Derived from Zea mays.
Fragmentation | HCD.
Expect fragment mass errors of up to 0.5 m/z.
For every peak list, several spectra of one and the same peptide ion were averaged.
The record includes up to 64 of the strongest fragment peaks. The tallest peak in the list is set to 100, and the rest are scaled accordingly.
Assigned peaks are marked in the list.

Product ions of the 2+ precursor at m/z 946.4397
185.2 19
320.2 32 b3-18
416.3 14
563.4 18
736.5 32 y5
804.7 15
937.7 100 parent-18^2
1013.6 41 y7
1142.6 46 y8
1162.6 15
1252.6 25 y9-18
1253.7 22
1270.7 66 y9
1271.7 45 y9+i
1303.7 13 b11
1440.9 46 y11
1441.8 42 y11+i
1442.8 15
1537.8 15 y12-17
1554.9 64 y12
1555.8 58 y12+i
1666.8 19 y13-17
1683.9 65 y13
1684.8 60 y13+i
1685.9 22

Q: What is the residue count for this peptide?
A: 15 residues in total.

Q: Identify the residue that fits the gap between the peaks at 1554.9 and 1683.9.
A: The gap equals 129.0 and corresponds to glutamate (E), which has a residue mass of 129.0.

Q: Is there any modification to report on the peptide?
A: The answer is no.

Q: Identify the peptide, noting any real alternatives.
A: AHENGLQENYFWLDR [very high]

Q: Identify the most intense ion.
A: The identity of the m/z 937.7 peak is parent-18^2: the whole peptide after loss of water.

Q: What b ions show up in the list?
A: b11.

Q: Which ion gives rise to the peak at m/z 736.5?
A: Peak m/z 736.5 -> y5: the last 5 residues (FWLDR), charge 1+.